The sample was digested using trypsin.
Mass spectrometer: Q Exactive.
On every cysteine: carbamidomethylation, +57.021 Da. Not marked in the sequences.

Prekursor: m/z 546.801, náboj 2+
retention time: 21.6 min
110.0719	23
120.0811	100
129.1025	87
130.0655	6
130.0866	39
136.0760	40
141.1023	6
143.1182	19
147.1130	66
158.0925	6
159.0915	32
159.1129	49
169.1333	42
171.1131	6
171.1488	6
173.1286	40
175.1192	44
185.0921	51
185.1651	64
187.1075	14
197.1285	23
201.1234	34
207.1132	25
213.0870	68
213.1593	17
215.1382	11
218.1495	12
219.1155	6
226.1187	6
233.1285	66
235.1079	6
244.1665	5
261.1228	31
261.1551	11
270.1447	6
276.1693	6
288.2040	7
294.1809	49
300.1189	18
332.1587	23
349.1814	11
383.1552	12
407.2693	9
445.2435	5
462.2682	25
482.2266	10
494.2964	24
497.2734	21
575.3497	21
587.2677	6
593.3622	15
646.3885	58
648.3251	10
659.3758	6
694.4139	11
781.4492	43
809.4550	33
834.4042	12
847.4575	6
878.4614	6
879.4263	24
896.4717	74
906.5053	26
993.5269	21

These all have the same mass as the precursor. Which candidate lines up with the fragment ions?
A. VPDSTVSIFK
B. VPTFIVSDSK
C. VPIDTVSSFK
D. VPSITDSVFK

(A)
How many b and y ions does each candidate match? 10 for A, 6 for B, 6 for C and 7 for D.

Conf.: very strong, 99%
Peaks accounted for:
y1 +K: 147.1130
y2 +F: 294.1809
y3 +I: 407.2693
y4 +S: 494.2964
y5 +V: 593.3622
y6 +T: 694.4139
y7 +S: 781.4492
y8 +D: 896.4717
y9 +P: 993.5269
b2 +VP: 197.1285
y1-18: 129.1025
y1-17: 130.0866
y2-18: 276.1693
y5-18: 575.3497
y8-18: 878.4614
b5-18: 482.2266
a2: 169.1333
internal PDS: 300.1189
internal PDSTVS: 587.2677
imm F: 120.0811